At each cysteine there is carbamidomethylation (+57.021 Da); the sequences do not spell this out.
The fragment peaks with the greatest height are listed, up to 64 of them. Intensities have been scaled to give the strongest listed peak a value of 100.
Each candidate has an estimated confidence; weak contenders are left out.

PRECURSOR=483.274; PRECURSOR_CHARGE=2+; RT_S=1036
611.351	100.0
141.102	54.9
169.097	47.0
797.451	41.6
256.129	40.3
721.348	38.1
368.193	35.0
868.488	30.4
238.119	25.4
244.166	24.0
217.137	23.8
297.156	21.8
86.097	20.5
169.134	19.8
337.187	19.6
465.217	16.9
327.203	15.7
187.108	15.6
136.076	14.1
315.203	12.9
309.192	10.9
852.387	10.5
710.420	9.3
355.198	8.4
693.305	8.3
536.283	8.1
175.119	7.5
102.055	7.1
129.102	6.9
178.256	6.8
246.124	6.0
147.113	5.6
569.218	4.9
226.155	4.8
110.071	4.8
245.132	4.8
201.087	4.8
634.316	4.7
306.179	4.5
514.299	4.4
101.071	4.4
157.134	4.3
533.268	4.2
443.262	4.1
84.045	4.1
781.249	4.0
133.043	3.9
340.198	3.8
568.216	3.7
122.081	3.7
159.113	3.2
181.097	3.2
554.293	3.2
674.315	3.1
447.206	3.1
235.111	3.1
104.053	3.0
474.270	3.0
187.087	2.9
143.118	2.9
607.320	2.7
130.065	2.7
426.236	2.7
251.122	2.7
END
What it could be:
#1 PASVPAQAPK (0.99)
Modifications: none | Explained intensity: 67% | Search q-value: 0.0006 | From protein: Large ribosomal subunit protein eL29 (RPL29, P47914) | Taxon: Homo sapiens | Stretches of unproven order: none
Assignments: {"84.045": "imm Q-NH3", "101.071": "imm Q", "129.102": "y1-H2O", "141.102": "a2", "147.113": "y1", "159.113": "internal SV-CO", "169.097": "b2", "187.108": "internal SV", "226.155": "y2-H2O", "238.119": "b3-H2O", "244.166": "y2", "256.129": "b3", "297.156": "internal PAQ", "306.179": "y6^2", "315.203": "y3", "327.203": "a4", "337.187": "b4-H2O", "355.198": "b4", "368.193": "internal PAQA", "426.236": "y4-NH3", "443.262": "y4", "474.270": "p-H2O^2", "514.299": "y5", "611.351": "y6", "634.316": "b7-NH3", "710.420": "y7", "797.451": "y8", "868.488": "y9"}

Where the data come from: The biological source of the sample is Homo sapiens. The peptides result from digestion with trypsin. MS2 spectra: HCD, acquired on Orbitrap Fusion Lumos.